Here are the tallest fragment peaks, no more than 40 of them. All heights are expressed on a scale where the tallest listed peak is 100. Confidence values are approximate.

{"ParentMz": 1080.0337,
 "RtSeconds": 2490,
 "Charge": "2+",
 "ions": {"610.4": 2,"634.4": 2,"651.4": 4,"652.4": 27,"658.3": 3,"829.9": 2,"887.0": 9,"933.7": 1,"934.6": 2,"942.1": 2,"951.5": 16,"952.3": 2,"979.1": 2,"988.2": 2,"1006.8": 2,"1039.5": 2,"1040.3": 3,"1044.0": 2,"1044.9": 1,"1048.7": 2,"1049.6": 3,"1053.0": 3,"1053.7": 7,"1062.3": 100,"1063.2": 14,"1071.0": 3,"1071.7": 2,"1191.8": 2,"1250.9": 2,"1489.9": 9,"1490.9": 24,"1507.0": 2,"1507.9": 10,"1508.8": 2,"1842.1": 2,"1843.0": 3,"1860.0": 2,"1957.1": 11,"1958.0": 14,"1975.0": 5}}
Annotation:
y5+: 652.4
y8+ +PSD: 951.5
y11++ +VVR(+10): 658.3
y15++: 887.0
b13+: 1507.9
b16+ +SK(+8)E: 1860.0
b17+ +D: 1975.0
b17++: 988.2
y8-NH3+: 934.6
b13-H2O+: 1489.9
b13-NH3+: 1490.9
b16-H2O+: 1842.1
b16-NH3+: 1843.0
b17-H2O+: 1957.1
b17-NH3+: 1958.0
p-H2O++: 1071.0
y8+ isotope: 952.3
b13+ isotope: 1508.8
Assignment: QEENTIEVVR(+10)PSDSK(+8)EDR(+10) (0.90)
Modified residues: a heavy SILAC label on R10, a heavy SILAC label on K15 and a heavy SILAC label on R18; Molecular formula: C68[13C]18H143N17[15N]10O36; Calculated monoisotopic mass: 2158.0496 Da; Precursor mass error: +1.5 ppm; Share of listed intensity explained: 48%; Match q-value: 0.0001; Protein's organism: Staphylococcus aureus; Residues whose order the peaks leave open: Q1-E3, N4-E7, V8-R10, P11-D13, S14-E16

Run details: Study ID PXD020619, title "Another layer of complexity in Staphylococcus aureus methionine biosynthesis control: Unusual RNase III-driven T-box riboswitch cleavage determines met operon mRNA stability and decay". Organism of origin: Staphylococcus aureus subsp. aureus str. Newman. Protease for the digest: trypsin. Fragment ions were generated by CID. The fragment scans are low resolution (about ±0.5 m/z).